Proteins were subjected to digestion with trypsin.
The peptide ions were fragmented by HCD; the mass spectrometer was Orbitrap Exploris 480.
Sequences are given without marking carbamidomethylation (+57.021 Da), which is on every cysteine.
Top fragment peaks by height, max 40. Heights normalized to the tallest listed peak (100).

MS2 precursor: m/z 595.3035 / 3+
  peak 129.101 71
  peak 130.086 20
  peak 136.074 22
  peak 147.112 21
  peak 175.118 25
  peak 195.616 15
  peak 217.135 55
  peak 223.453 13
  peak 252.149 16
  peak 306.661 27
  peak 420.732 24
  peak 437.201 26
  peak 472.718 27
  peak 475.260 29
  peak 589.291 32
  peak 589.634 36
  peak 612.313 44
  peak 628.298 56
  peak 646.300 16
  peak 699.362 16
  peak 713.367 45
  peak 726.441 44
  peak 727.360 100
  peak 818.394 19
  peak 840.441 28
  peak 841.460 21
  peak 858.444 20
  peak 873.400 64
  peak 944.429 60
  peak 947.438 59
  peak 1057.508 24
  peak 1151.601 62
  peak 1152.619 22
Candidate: RDEGGLVIACTHTQAR
Certainty: strong, 90%
Modifications: only the fixed ones
Chemical formula: C72H122N26O25S
Mass error: +5.1 ppm
Share of listed intensity explained: 54%
Cleavages seen: 8 of 15
Precursor neutral mass: 1782.889 Da
Identified fragments: y(1) = 175.12, y(5)²⁺ = 306.66, b(8)²⁺ = 420.73, y(7)²⁺ = 437.20, y(8)²⁺ = 472.72, y(4) = 475.26, prec-H2O³⁺ = 589.29, y(5) = 612.31, b(6) = 628.30, b(12)-H2O²⁺ = 646.30, y(6) = 713.37, b(7) = 727.36, b(8) = 840.44, y(7) = 873.40, y(8) = 944.43, y(9) = 1057.51